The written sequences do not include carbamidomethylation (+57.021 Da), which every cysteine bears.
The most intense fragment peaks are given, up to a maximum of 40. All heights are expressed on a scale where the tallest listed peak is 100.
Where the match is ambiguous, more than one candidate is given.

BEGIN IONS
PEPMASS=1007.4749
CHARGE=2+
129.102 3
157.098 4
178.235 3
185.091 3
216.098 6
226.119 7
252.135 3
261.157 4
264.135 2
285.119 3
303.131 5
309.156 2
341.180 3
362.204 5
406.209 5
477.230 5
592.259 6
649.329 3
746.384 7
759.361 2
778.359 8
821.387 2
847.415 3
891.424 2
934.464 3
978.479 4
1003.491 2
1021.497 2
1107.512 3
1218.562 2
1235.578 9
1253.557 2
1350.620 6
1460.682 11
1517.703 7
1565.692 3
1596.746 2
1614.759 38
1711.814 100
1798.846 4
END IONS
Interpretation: SQSPPGPGAQESLSVDDTNK
How sure: 99%
Modifications: none
Calculated monoisotopic mass: 2012.9287 Da
Bond coverage: 13 of 19
Protein: U4/U6.U5 tri-snRNP-associated protein 1 (LOC113497625, A0A7E5VXF9)
Precursor neutral mass: 2012.935 Da
Order not fixed by the main ion series: S1-Q2, P7-A9, S12-L13, S14-V15, N19-K20
Interpreted peaks:
129.10	y1-H2O
157.10	int(SP-CO)
185.09	int(SP)
216.10	b2
226.12	int(PGA)
252.14	int(PPG)
261.16	y2
285.12	b3-H2O
303.13	b3
309.16	int(PGPG)
362.20	y3
406.21	int(PPGPG)
477.23	y4
592.26	y5
759.36	y15++
778.36	y7
847.42	y17-H2O++
978.48	y9
1107.51	y10
1218.56	b13-H2O
1235.58	y11
1460.68	y14
1517.70	y15
1596.75	y16-H2O
1614.76	y16
1711.81	y17
1798.85	y18

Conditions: The study covers Spodoptera frugiperda and Trichoplusia ni. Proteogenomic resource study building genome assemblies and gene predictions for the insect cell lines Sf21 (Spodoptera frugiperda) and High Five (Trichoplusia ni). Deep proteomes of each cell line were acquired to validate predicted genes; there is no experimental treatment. Sample details: strain: High Five; material: cells; extract: tryptic peptides, high pH reversed-phase prefractionated; method: MaxQuant Andromeda peak list, HCD FTMS. Protease: trypsin. Peaks come from MaxQuant's processed lists, in which most multiply charged fragments are given as 1+.